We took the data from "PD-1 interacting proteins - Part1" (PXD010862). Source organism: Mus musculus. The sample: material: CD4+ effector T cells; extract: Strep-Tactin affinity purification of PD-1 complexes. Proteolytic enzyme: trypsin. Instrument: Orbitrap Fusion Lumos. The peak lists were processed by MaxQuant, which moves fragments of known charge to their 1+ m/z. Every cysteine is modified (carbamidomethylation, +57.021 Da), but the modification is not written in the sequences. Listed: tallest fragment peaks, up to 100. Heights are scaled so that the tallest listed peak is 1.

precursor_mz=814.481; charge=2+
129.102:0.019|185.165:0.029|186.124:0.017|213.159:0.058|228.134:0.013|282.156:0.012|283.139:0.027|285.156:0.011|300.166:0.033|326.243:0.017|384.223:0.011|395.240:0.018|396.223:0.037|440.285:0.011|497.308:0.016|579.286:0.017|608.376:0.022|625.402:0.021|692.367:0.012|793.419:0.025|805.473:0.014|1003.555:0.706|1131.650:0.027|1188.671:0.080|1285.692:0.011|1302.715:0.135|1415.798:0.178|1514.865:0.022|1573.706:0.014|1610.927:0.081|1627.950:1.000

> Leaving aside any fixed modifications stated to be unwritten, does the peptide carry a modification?
No modification to report.

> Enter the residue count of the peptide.
Length: 14 residues.

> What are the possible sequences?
{"LVINGKPITIFQER": "almost certain, 99%"}

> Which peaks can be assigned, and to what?
579.286 y4
692.367 y5 +I
793.419 y6 +T
1003.555 y8 +PI
1131.650 y9 +K
1188.671 y10 +G
1302.715 y11 +N
1415.798 y12 +I
1514.865 y13 +V
213.159 b2 +LV
326.243 b3 +I
440.285 b4 +N
497.308 b5 +G
625.402 b6 +K
1285.692 y11-NH3
608.376 b6-NH3
185.165 a2
805.473 parent-H2O++
1627.950 parent
186.124 internal GK
228.134 internal IN
285.156 internal ING
300.166 internal NGK
384.223 internal VING

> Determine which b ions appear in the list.
b2, b3, b4, b5 and b6.